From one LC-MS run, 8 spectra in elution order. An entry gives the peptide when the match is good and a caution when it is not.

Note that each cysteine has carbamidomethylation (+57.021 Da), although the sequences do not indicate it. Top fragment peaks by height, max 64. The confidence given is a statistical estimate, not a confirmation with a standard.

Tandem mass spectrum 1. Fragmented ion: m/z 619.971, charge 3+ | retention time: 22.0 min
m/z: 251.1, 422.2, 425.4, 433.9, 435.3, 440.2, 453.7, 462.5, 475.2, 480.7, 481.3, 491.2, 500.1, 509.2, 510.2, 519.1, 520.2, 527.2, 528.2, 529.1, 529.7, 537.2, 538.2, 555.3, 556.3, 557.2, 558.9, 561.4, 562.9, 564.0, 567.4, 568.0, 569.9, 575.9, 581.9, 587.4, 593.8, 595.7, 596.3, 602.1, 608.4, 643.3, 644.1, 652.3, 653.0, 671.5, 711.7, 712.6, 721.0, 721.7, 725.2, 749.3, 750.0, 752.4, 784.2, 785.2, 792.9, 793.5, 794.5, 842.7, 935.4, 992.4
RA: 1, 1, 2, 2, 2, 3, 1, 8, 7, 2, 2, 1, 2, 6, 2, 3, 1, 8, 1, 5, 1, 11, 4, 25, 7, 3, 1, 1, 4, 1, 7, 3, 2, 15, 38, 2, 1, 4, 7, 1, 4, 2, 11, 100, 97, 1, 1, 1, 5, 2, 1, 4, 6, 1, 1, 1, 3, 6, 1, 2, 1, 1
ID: DGTSGHP[Oxidation]GPIGPP[Oxidation]GPRGNR [65%]; alternatively DGTSGHP[Oxidation]GPIGPPGP[Oxidation]RGNR [5%]
The fragments leave the site open.
Interpreted peaks for the leading candidate: 433.9 y8++; 462.5 y9++; 519.1 y10++; 527.2 a6+; 537.2 b6-H2O+; 538.2 b6-H2O+ 13C; 555.3 b6+; 556.3 b6+ 13C; 567.4 y11++; 575.9 y18-H2O+++; 581.9 y18+++; 644.1 y13-NH3++; 652.3 y13++; 721.0 y14++; 749.3 y15++; 792.9 y16++

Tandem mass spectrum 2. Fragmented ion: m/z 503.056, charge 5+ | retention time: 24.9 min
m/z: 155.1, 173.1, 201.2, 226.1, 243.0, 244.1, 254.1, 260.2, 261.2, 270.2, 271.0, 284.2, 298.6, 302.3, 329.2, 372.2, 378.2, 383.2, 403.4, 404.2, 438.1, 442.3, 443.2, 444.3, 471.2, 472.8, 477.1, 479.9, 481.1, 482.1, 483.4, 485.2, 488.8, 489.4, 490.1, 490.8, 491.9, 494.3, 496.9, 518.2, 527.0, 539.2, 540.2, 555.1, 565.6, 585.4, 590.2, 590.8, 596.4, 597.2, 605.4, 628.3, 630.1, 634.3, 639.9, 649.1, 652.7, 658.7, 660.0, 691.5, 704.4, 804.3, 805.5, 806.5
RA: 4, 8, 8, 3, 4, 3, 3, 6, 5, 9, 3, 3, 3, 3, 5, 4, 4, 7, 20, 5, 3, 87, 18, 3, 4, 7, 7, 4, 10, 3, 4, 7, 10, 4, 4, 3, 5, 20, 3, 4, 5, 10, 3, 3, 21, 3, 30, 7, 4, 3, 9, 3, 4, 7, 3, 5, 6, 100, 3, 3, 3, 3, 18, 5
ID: GPVGPHGPPGKDGTSGHP[Oxidation]GPIGPP[Oxidation]GPR [20%]; alternatively GPVGPHGPP[Oxidation]GKDGTSGHPGPIGPP[Oxidation]GPR [15%]
The fragments leave the site open.
Interpreted peaks for the leading candidate: 155.1 b2+; 226.1 a3+; 270.2 y5++; 329.2 y3+; 442.3 y4+; 443.2 y4+ 13C; 488.8 y10++; 539.2 y5+; 540.2 y5+ 13C; 596.4 y6+; 605.4 y19+++; 658.7 b22+++

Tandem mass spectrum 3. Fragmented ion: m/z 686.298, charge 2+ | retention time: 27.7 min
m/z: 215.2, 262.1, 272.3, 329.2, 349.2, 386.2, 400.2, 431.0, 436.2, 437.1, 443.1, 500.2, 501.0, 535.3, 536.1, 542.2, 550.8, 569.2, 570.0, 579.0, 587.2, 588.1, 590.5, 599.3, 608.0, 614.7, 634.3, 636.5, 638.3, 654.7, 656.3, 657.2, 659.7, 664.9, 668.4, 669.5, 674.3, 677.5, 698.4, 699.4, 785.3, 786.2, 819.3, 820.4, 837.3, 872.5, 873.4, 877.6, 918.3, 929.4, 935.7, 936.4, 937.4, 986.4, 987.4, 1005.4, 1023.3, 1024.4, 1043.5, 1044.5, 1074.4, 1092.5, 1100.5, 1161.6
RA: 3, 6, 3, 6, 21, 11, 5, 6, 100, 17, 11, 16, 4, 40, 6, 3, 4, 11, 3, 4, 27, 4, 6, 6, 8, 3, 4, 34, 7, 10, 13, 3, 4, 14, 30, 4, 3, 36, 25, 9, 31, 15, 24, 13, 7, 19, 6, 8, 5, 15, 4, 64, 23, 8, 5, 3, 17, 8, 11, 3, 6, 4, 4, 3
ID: [Carbamyl]-GGGGGGGGSSYVSSSR [90%]
Explained intensity: 83%
Interpreted peaks: 215.2 b3+; 262.1 y2+; 329.2 b5+; 349.2 y3+; 386.2 b6+; 436.2 y4+; 437.1 y4+ 13C; 443.1 b7+; 500.2 b8+; 501.0 b8+ 13C; 535.3 y5+; 536.1 y5+ 13C; 550.8 y12++; 569.2 b9-H2O+; 587.2 b9+; 588.1 b9+ 13C; 636.5 y15++; 656.3 b10-H2O+; 657.2 b10-H2O+ 13C; 674.3 b10+; 677.5 prec-H2O++; 698.4 y6+; 699.4 y6+ 13C; 785.3 y7+; 786.2 y7+ 13C; 819.3 b11-H2O+; 820.4 b11-H2O+ 13C; 837.3 b11+; 872.5 y8+; 873.4 y8+ 13C; 918.3 b12-H2O+; 929.4 y9+; 936.4 b12+; 937.4 b12+ 13C; 986.4 y10+; 987.4 y10+ 13C; 1005.4 b13-H2O+; 1023.3 b13+; 1024.4 b13+ 13C; 1043.5 y11+; 1044.5 y11+ 13C; 1092.5 b14-H2O+; 1100.5 y12+

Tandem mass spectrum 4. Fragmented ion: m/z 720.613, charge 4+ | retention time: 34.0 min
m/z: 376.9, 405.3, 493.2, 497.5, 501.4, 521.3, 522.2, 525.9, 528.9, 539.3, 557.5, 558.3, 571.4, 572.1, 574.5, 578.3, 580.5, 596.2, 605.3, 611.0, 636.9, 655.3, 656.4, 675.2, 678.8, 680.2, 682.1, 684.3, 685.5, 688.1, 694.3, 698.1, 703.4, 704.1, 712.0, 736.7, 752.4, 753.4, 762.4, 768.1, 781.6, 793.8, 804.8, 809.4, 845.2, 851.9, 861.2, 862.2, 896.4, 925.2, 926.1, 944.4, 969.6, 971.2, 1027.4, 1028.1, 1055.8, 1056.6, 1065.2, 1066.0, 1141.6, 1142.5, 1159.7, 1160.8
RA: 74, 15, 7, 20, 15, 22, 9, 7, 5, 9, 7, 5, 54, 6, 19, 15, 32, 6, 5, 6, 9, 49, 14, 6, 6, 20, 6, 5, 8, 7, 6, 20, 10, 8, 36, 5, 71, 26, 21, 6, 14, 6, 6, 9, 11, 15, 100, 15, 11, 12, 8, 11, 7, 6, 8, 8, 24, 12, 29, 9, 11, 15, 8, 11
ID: GLTGPIGPP[Oxidation]GPAGAP[Oxidation]GDKGEAGPSGPPGPTGAR [35%]
Interpreted peaks: 376.9 y8++; 405.3 y9++; 497.5 y11++; 501.4 y5+; 521.3 b6-H2O+; 522.2 b6-H2O+ 13C; 525.9 y12++; 539.3 b6+; 574.5 y19+++; 578.3 b7-H2O+; 580.5 b14++; 596.2 b7+; 655.3 y7+; 656.4 y7+ 13C; 752.4 y8+; 753.4 y8+ 13C; 809.4 y9+; 861.2 y19++; 896.4 y10+ or y20++; 925.2 y21++; 944.4 b22++; 1141.6 b14-H2O+; 1142.5 y26++; 1159.7 b14+

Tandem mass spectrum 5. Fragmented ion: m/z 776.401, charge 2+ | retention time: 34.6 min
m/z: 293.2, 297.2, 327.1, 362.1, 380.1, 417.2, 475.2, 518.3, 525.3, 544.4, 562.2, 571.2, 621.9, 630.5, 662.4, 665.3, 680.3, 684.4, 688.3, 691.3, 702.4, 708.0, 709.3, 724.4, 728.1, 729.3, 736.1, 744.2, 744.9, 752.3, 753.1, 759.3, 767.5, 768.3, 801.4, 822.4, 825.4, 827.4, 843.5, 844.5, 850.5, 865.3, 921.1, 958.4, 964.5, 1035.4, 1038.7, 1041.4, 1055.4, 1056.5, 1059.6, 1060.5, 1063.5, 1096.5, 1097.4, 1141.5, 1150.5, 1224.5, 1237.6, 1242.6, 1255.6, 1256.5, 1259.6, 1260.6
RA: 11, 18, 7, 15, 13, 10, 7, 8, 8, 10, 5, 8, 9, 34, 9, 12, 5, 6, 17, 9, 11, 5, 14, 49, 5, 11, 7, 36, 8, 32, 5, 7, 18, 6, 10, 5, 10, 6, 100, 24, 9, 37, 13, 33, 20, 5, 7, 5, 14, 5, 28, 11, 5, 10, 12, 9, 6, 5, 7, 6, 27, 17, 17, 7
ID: YESLTDPSK[Label:13C(6)]LDSGK[Label:13C(6)] [99%]
Explained intensity: 46%
Interpreted peaks: 293.2 b2+; 297.2 y3+; 362.1 b3-H2O+; 380.1 b3+; 475.2 b4-H2O+; 525.3 y5+; 630.5 y12++; 691.3 b6-H2O+; 709.3 b6+; 767.5 prec-H2O++; 843.5 y8+; 844.5 y8+ 13C; 958.4 y9+; 1059.6 y10+; 1060.5 y10+ 13C; 1237.6 b11-H2O+; 1255.6 b11+; 1256.5 b11+ 13C; 1259.6 y12+; 1260.6 y12+ 13C

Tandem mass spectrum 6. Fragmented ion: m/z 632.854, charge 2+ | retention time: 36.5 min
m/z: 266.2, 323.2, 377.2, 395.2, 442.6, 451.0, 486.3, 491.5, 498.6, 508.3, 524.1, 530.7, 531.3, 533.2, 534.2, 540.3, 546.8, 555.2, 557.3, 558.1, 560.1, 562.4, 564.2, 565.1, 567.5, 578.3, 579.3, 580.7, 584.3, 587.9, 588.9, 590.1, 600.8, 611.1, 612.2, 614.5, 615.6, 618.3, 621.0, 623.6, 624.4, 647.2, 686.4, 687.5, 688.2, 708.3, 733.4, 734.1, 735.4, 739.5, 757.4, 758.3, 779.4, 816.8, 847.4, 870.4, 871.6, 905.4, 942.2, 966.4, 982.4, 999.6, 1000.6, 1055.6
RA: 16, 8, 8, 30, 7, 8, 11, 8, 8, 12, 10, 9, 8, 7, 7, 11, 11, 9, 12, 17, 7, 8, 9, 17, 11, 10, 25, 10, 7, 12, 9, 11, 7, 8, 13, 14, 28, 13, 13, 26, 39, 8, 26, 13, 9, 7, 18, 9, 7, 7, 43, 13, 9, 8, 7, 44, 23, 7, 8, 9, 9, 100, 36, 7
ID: MK[Label:13C(6)]EIAEAYLGK[Label:13C(6)] [99%]
Explained intensity: 51%
Interpreted peaks: 266.2 b2+; 323.2 y3+; 377.2 b3-H2O+; 395.2 b3+; 486.3 y4+; 508.3 b4+; 540.3 y5-NH3+; 557.3 y5+; 562.4 b5-NH3+; 567.5 y10++; 579.3 b5+; 686.4 y6+; 687.5 y6+ 13C; 708.3 b6+; 739.5 y7-H2O+; 757.4 y7+; 758.3 y7+ 13C; 779.4 b7+; 870.4 y8+; 871.6 y8+ 13C; 999.6 y9+; 1000.6 y9+ 13C; 1055.6 b9+

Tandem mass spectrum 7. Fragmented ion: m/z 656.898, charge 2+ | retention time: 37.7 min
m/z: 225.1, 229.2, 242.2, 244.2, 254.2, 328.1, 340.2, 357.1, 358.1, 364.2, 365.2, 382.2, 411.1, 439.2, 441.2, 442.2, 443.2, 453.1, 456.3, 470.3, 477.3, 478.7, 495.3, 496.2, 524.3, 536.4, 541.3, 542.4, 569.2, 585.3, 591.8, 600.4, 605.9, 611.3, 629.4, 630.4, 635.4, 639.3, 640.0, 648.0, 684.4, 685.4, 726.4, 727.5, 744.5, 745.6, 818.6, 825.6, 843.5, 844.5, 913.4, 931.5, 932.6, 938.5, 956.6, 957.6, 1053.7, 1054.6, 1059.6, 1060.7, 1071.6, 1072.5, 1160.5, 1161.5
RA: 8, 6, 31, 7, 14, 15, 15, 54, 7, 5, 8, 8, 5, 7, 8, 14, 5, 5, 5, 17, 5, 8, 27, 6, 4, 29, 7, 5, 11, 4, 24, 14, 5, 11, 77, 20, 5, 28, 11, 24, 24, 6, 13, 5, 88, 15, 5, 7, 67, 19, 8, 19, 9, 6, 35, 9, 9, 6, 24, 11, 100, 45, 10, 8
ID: LQDLVDK[Label:13C(6)]LQTK[Label:13C(6)] [99%]
Explained intensity: 85%
Interpreted peaks: 225.1 b2-NH3+; 242.2 b2+; 254.2 y2+; 340.2 b3-NH3+; 357.1 b3+; 358.1 b3+ 13C; 364.2 y3-H2O+; 365.2 y3-NH3+; 382.2 y3+; 442.2 a4+; 453.1 b4-NH3+; 470.3 b4+; 477.3 y4-H2O+; 478.7 y8++; 495.3 y4+; 496.2 y4+ 13C; 536.4 y9++; 541.3 a5+; 569.2 b5+; 600.4 y10++; 629.4 y5+; 630.4 y5+ 13C; 648.0 prec-H2O++; 684.4 b6+; 685.4 b6+ 13C; 726.4 y6-H2O+; 744.5 y6+; 745.6 y6+ 13C; 818.6 b7+; 825.6 y7-H2O+; 843.5 y7+; 844.5 y7+ 13C; 913.4 b8-H2O+; 931.5 b8+; 932.6 b8+ 13C; 938.5 y8-H2O+; 956.6 y8+; 957.6 y8+ 13C; 1053.7 y9-H2O+; 1059.6 b9+; 1060.7 b9+ 13C; 1071.6 y9+; 1072.5 y9+ 13C; 1160.5 b10+; 1161.5 b10+ 13C

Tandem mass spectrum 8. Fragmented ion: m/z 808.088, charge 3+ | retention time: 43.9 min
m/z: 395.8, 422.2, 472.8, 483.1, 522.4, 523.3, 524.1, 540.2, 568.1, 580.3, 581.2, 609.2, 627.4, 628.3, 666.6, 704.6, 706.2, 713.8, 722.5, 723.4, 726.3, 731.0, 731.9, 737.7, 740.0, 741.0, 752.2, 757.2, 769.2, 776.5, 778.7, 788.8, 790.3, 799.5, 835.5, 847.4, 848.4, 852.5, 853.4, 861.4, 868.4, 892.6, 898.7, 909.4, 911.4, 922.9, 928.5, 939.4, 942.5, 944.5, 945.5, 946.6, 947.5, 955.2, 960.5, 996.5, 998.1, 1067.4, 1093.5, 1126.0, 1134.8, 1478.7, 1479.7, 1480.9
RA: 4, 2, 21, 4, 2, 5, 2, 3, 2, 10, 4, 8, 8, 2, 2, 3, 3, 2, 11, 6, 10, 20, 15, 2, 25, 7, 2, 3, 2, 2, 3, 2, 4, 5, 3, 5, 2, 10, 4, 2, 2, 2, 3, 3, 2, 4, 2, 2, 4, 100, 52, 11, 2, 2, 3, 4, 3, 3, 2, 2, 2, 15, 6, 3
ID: GPP[Oxidation]GSAGSPGKDGLNGLPGPIGPPGPR [35%]
Interpreted peaks: 472.8 y10++; 483.1 b6+; 523.3 y5+; 524.1 y5+ 13C; 540.2 b7+; 580.3 y6+; 581.2 y6+ 13C; 609.2 b8-H2O+; 731.0 b17-H2O++; 740.0 b17++; 790.3 y8+; 847.4 y9+; 848.4 y9+ 13C; 909.4 b11+; 944.5 y10+; 945.5 y10+ 13C; 1478.7 b17+; 1479.7 b17+ 13C

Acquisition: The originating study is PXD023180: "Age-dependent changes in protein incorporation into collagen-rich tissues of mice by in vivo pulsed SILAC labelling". Derived from Mus musculus. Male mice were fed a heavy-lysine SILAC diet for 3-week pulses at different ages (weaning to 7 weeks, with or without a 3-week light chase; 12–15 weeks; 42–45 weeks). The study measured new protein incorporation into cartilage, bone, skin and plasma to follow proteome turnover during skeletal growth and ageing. Recorded for this sample: treatment: pulsed SILAC heavy lysine diet. Proteolysis was carried out with trypsin. Acquired with CID fragmentation. MS2 resolution: low (0.5 m/z tolerance).